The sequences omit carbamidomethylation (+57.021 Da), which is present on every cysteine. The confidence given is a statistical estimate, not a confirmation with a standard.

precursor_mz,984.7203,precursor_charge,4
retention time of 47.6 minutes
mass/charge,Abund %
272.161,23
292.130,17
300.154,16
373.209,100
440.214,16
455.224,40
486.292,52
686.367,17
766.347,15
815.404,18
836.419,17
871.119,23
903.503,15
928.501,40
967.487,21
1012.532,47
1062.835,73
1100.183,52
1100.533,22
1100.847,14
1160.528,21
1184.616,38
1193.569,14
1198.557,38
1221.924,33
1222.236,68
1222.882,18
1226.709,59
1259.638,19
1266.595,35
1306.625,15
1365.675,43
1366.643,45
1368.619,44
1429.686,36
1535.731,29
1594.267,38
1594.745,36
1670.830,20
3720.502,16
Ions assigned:
b3 272.161
int. IAD 300.154
y3 373.209
b5-H2O 440.214
y4 486.292
y6 686.367
y7 815.404
y8 928.501
y27 3+ 1062.835
y31 3+ 1221.924
y14 1670.830
Sequence: GTIADYQPDDKATENCVCILHNLSYQLEAELPEK at M+1
Confidence in the match: uncertain
Alternative assignments: GTIADYQPDDKATENCVCILHN(deam)LSYQLEAELPEK - outside chance

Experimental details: The sample derives from Homo sapiens. Recorded for this sample: run type: fraction series; strain: Hep3B; material: cells; health: hepatocellular carcinoma; method: Q Exactive, data-dependent LC-MS/MS; fraction: fraction 6. Spectra were acquired by HCD fragmentation.